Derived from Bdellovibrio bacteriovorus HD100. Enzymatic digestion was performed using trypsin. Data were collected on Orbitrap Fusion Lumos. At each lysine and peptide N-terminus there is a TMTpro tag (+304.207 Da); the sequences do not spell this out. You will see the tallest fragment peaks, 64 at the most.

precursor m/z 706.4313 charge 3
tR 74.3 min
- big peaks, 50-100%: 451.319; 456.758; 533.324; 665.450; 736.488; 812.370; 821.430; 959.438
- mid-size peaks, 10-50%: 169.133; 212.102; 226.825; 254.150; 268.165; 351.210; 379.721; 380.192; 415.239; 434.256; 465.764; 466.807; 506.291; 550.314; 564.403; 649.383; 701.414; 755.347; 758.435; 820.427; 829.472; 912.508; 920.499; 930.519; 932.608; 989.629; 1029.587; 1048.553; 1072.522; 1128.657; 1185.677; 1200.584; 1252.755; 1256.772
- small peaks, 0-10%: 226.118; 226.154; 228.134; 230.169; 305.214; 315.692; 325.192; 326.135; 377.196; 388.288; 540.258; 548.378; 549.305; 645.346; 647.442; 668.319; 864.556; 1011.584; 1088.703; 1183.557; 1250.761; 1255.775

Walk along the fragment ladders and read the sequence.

The 3+ precursor ion, m/z 706.4313, has neutral mass 2116.272 Da.

In the y series, reading runs from the C-terminus and begins at water plus a proton (19.018):
y1 451.319: +432.301 = K(+304.21)
y2 564.403: +113.084 = L/I
y3 665.450: +101.047 = T
y4 736.488: +71.038 = A
y6 932.608: +196.120 = perhaps P + V (order unknown)
y7 989.629: +57.021 = G
y8 1088.703: +99.074 = V
The gap from the last y ion to the whole peptide (MH+) is 1028.58, which corresponds to unidentified residues

b ladder (N-terminus first), start = proton (1.007):
b1 434.256: +433.249 = E with the terminal +304.21
b2 533.324: +99.068 = V
b4 701.414: +168.090 = perhaps A + P (order unknown)
b5 758.435: +57.021 = G
b6 829.472: +71.037 = A
b7 930.519: +101.047 = T
b8 1029.587: +99.068 = V
b9 1128.657: +99.070 = V
b10 1185.677: +57.020 = G

Sequence with mass gaps: EV[168.090]GATVVG[196.120]ATLK. Any L could be I.

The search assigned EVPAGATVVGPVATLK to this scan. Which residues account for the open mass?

168.090 = PA (calculated 168.090)
196.120 = PV (calculated 196.121)
Whole peptide: calculated 2116.275 Da, measured 2116.272.

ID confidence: 0.99
Annotated peaks: 226.118 -> int PAG, 254.150 -> int VGP, 268.165 -> int VPA, 305.214 -> cleaved tag, 434.256 -> b1, 451.319 -> y1, 466.807 -> y6²⁺, 533.324 -> b2, 564.403 -> y2, 647.442 -> y3-H2O, 665.450 -> y3, 701.414 -> b4, 736.488 -> y4, 758.435 -> b5, 829.472 -> b6, 912.508 -> b7-H2O, 930.519 -> b7, 932.608 -> y6, 989.629 -> y7, 1011.584 -> b8-H2O, 1029.587 -> b8, 1088.703 -> y8, 1128.657 -> b9, 1185.677 -> b10